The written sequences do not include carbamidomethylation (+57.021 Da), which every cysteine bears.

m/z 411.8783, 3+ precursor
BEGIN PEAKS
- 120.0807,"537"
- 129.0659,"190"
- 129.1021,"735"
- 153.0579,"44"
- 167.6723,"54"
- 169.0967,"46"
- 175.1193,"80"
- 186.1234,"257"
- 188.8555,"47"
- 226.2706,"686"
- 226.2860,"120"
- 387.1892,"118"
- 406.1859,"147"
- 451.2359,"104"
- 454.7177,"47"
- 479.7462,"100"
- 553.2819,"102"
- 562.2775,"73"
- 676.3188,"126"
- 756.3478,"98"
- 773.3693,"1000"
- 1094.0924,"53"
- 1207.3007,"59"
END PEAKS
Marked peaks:
175.1193: y1 +R
406.1859: y3 +CA
562.2775: y5 +GV
676.3188: y6 +N
773.3693: y7 +P
387.1892: y7++
451.2359: y8++ +K
479.7462: y9++ +G
553.2819: y10++ +F
129.0659: b2 +GA
756.3478: y7-NH3
186.1234: GK internal
120.0807: F immonium
Best hit: GAFGKPNGVCAR
Posterior probability: 99%
PTMs: only the fixed ones
Formula: C52H84N18O15S
Precursor error: +3.8 ppm
Matched intensity: 61%
Bonds covered: 8 of 11
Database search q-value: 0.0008
From protein: Uncharacterized protein (CHLRE_09g388200v5, A8IZK3)
Location: 117-128
Organism: Chlamydomonas reinhardtii
Measured neutral mass: 1232.613 Da

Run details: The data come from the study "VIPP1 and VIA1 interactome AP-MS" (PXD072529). The study covers Synechocystis sp. PCC 6803 and Chlamydomonas reinhardtii. The sample: extract: co-immunoprecipitation eluate, in-gel trypsin digest. Proteolysis: trypsin. Ion dissociation was performed by HCD.